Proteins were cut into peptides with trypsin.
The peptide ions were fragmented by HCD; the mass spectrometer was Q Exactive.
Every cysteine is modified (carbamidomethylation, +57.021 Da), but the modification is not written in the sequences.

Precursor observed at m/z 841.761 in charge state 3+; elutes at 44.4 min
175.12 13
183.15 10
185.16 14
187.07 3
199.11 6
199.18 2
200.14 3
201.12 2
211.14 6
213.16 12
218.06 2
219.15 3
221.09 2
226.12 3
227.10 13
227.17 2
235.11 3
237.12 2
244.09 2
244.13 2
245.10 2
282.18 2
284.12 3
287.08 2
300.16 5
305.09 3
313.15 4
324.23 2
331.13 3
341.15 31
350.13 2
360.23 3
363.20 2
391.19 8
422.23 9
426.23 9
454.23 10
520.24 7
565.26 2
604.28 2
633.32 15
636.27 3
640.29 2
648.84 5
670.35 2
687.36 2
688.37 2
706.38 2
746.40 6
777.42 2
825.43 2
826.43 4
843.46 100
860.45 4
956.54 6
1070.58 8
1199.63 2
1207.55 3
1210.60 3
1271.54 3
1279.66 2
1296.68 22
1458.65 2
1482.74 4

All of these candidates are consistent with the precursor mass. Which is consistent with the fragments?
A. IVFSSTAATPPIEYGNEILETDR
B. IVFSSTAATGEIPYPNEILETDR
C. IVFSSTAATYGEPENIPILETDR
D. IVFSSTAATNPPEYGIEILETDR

C fits best. Number of matched b and y ions: 9 for A, 9 for B, 17 for C and 9 for D.

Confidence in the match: near certain
Marked peaks: y1 175.12, internal IP-CO 183.15, a2 185.16, internal GE 187.07, internal EP-CO 199.11, internal IL-CO 199.18, internal IP 211.14, b2 213.16, internal YG 221.09, internal TAA-H2O 226.12, internal EP 227.10, internal IL 227.17, internal FS 235.11, internal EN 244.09, internal TAA 244.13, internal GEP 284.12, internal IPI 324.23, internal PEN 341.15, internal YGE 350.13, b3 360.23, y3 391.19, y7++ 422.23, internal PENI 454.23, y4 520.24, y5 633.32, y11++ 648.84, b7-H2O 688.37, b7 706.38, y6 746.40, b8 777.42, y7-NH3 826.43, y7 843.46, b9-H2O 860.45, y8 956.54, y9 1070.58, y10 1199.63, y11-NH3 1279.66, y11 1296.68, y13 1482.74